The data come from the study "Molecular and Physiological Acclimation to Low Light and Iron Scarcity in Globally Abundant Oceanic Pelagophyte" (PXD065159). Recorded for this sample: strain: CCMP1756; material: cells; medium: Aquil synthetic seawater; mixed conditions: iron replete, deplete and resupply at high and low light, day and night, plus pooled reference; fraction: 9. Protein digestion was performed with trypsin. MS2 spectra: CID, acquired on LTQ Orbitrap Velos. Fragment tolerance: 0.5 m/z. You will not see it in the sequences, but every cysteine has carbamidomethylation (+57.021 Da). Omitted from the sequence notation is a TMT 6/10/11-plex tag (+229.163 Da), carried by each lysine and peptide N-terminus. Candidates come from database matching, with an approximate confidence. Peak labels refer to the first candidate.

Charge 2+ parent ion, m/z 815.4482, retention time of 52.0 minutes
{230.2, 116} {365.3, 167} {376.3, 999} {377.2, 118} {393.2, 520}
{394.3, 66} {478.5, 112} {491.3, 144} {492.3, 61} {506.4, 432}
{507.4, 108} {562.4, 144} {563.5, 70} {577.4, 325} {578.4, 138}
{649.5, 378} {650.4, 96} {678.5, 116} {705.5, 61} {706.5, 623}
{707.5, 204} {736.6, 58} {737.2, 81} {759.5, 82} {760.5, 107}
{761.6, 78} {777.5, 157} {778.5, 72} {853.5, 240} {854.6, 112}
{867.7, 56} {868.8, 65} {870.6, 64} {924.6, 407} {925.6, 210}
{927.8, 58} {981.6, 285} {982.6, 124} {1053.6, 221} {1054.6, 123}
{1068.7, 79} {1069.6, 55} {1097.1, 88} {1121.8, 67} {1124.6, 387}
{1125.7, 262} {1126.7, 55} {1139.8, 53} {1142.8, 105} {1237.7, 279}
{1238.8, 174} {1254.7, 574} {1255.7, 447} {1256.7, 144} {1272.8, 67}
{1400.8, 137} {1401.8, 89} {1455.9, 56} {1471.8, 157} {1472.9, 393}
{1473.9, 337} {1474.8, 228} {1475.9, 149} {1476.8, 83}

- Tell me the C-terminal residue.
  K, that is, lysine.

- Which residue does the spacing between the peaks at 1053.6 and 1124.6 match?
  A residue mass of 71.0, that of alanine (A), matches the observed gap of 71.0.

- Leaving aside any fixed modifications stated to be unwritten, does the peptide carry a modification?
  The answer is no.

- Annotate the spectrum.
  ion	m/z
y1	376.3
y2	491.3
y3	562.4
y4	649.5
y5	777.5
y6	924.6
y7	1053.6
y8	1124.6
y9	1237.7
b1	393.2
b2	506.4
b3	577.4
b4	706.5
b5	853.5
b6	981.6
b7	1068.7
b8	1139.8
b9	1254.7
y5-H2O	759.5
y5-NH3	760.5
b8-H2O	1121.8
a1	365.3
a2	478.5
a4	678.5
y1 iso1	377.2
b1 iso1	394.3
y2 iso1	492.3
b2 iso1	507.4
y3 iso1	563.5
b3 iso1	578.4
y4 iso1	650.4
b4 iso1	707.5
y5 iso1	778.5
b5 iso1	854.6
y6 iso1	925.6
b6 iso1	982.6
y7 iso1	1054.6
b7 iso1	1069.6
y8 iso1	1125.7
y9 iso1	1238.8
b9 iso1	1255.7

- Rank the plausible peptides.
    YLAEFQSADK - 99%

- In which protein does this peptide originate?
  14-3-3 domain-containing protein (PECAL_4P08610, A0A8J2SJV0), residues 130 to 139.